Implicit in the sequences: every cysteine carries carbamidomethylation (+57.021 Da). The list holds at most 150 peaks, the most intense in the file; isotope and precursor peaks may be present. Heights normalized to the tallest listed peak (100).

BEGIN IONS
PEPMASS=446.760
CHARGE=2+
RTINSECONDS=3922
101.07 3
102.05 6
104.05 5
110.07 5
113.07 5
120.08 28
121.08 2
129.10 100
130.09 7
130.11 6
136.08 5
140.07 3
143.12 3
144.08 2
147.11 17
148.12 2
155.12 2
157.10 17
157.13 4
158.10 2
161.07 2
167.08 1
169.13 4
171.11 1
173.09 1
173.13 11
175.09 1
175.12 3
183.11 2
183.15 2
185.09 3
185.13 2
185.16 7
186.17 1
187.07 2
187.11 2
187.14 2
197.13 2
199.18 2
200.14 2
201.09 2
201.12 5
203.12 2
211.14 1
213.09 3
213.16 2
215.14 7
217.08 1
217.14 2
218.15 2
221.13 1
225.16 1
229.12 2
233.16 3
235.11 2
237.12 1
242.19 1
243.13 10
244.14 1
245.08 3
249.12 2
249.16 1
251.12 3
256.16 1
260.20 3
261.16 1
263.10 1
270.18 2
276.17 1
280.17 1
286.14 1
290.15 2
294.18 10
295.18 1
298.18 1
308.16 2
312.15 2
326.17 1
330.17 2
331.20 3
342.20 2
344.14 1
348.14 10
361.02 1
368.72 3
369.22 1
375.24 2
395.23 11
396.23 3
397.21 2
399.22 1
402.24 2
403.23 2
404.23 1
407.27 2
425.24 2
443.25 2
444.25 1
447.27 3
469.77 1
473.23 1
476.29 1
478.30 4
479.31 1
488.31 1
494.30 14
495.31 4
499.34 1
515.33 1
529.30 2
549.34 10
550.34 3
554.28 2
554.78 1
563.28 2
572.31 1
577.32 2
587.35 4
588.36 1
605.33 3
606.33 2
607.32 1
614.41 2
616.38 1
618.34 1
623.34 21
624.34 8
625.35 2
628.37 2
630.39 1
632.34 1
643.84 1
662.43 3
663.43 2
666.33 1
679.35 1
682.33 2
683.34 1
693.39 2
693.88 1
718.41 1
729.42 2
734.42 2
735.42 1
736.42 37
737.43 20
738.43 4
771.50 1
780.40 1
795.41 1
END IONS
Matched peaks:
mz,ion
147.11,y1
294.18,y2
395.23,y3
494.30,y4
623.34,y5
736.42,y6
368.72,y6(2+)
157.10,b2
270.18,b3
399.22,b4
130.09,y1-17
276.17,y2-18
476.29,y4-18
605.33,y5-18
718.41,y6-18
129.10,a2
242.19,a3
173.13,internal-VT-28
183.11,internal-VT-18
185.16,internal-VL-28
201.12,internal-VT
213.16,internal-VL
215.14,internal-LE-28
221.13,internal-TF-28
229.12,internal-EV
243.13,internal-LE
249.12,internal-TF
342.20,internal-VLE
443.25,internal-LEVT
102.05,E immonium
120.08,F immonium
121.08,F immonium isotope
130.11,a2 isotope
148.12,y1 isotope
158.10,b2 isotope
186.17,internal-VL-28 isotope
244.14,internal-LE isotope
295.18,y2 isotope
369.22,y6(2+) isotope
396.23,y3 isotope
495.31,y4 isotope
606.33,y5-18 isotope
624.34,y5 isotope
625.35,y5 2nd isotope
737.43,y6 isotope
738.43,y6 2nd isotope
Peptide call: GVLEVTFK
Match confidence: almost certain
Mods: none; Matched intensity: 65%; Observed mass: 891.505 Da

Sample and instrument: Proteins were cut into peptides with trypsin. The measurements used Orbitrap Exploris 480 as the mass spectrometer and HCD for fragmentation.